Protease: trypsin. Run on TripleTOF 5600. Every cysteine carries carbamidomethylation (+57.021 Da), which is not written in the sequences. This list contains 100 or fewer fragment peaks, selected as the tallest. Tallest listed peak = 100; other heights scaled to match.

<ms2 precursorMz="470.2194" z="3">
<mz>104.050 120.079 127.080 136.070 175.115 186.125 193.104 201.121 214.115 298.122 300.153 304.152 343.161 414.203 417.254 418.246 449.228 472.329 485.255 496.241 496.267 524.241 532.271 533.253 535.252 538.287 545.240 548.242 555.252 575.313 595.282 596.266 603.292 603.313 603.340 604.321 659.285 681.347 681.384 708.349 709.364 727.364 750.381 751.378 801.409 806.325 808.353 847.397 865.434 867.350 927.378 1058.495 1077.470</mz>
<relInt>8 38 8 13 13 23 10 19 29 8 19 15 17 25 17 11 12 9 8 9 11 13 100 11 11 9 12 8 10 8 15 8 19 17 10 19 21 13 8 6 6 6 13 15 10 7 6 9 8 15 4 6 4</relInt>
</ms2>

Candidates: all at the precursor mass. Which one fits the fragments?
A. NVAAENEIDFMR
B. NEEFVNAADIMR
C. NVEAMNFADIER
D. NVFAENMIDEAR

NVEAMNFADIER (C). Matched b and y ion counts: 2 for A, 0 for B, 9 for C and 2 for D.

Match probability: 0.99
Assigned peaks: Imm-F (120.079); a2 (186.125); b2 (214.115); b3 (343.161); b4 (414.203); y3 (417.254); y4 (532.271); b5 (545.240); y5 (603.313); b6 (659.285); y6 (750.381); y7-NH3 (847.397)